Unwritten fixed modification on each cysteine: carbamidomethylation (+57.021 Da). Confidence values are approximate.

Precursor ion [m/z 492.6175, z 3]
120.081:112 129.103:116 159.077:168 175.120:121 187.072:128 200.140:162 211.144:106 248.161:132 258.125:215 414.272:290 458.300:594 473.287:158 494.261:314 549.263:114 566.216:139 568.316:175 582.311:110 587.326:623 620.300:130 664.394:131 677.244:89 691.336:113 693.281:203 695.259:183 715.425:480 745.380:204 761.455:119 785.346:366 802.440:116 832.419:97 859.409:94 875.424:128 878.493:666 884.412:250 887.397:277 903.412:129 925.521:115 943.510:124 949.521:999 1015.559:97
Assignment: NLLSVAYKNAVGAR
Estimated confidence: high, 99%
PTMs: none
Molecular formula: C65H110N20O19
Precursor mass error: +3.4 ppm
Intensity explained: 38%
Bonds covered: 7 of 13
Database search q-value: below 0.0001
From protein: 14-3-3 protein (BN1205_049880, B9Q0N7)
Protein positions: 112-125
Taxon: Toxoplasma gondii
Measured neutral mass: 1474.831 Da
Stretches of unproven order: N1-L3, S4-V5, A10-A13
Ions assigned:
949.521 → y9
878.493 → y8
587.326 → y6
715.425 → y7
568.316 → y11++
200.140 → a2
473.287 → y5
175.120 → y1

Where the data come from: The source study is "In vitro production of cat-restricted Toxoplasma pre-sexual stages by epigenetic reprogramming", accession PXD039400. Species in the dataset: Homo sapiens and Toxoplasma gondii RH. Experimental condition: strain: RH AP2XII-1 mAID / AP2XI-2 mAID; material: infected human foreskin fibroblast cells; genotype: AP2XII-1 and AP2XI-2 conditional double knockdown (auxin-inducible degron); treatment: indole-3-acetic acid (AP2 depletion); time: 48 h; medium: DMEM with 10% fetal bovine serum. Enzyme used for proteolysis: trypsin. Note that the instrument was Q Exactive HF.